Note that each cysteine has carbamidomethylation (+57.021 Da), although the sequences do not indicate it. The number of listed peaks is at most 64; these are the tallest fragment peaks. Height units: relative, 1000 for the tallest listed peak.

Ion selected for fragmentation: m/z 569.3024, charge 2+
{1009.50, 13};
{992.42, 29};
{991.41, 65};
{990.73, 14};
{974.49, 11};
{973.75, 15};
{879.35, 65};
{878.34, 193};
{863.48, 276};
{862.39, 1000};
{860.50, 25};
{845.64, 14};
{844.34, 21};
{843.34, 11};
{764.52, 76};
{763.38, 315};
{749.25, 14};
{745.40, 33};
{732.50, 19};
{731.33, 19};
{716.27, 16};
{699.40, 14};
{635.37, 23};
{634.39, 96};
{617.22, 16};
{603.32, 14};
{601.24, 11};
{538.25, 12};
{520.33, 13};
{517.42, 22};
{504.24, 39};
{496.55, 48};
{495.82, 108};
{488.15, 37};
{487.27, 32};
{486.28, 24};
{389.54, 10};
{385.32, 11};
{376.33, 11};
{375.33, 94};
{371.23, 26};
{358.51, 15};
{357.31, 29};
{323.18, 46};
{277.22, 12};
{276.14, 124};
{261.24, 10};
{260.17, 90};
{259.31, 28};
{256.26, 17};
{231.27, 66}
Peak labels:
260.17 y2 +IK
634.39 y5 +NME
763.38 y6 +E
862.39 y7 +V
495.82 y8^2 +K
276.14 b2 +FK
504.24 b4 +VE
878.34 b7 +NME
991.41 b8 +I
371.23 y3-H2O
745.40 y6-H2O
844.34 y7-H2O
357.31 b3-H2O
486.28 b4-H2O
487.27 b4-NH3
860.50 b7-H2O
375.33 b3 or b6^2
635.37 y5+i
764.52 y6+i
863.48 y7+i
879.35 b7+i
992.42 b8+i
Matches:
* FKVENMEIK (prob. 99%)
Modifications: none | Formula: C51H84N12O15S | Monoisotopic mass: 1136.5900 Da | Intensity explained: 83% | Bond coverage: 6 of 8 | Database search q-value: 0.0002 | Protein's organism: Bacillus subtilis | Observed mass: 1136.590 Da | Order not shown by the fragments: N5-E7

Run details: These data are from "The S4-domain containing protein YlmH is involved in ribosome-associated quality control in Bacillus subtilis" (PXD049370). Derived from Bacillus subtilis subsp. subtilis str. 168. The sample: strain: 168; material: cells; medium: LB; extract: anti-FLAG affinity pull-down, in-gel tryptic digest. The protease used was trypsin. The spectra were recorded on Q Exactive Plus. MS2 resolution: low (0.5 m/z tolerance).